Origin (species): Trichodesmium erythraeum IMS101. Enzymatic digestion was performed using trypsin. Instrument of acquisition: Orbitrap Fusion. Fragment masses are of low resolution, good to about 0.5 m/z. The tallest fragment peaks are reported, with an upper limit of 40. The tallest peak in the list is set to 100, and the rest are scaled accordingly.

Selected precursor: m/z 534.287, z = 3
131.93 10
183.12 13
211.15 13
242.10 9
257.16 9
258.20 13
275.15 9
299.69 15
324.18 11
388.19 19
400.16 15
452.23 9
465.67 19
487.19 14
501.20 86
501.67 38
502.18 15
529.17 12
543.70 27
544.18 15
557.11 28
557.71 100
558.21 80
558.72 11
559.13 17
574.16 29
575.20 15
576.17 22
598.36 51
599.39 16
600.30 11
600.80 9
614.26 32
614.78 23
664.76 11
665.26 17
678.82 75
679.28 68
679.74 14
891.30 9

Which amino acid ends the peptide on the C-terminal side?
Leucine or isoleucine (L/I)

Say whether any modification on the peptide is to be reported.
None.

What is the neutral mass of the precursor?
Taking the proton mass 1.00728 off the m/z and then multiplying by 3 gives 1599.839 Da.

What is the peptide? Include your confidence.
RRGDNAEMAIIELI (0.99)

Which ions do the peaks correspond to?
{"131.93": "y1", "400.16": "b7++", "465.67": "b8++", "487.19": "y4", "501.20": "b9++", "557.71": "b10++", "614.26": "b11++", "678.82": "b12++"}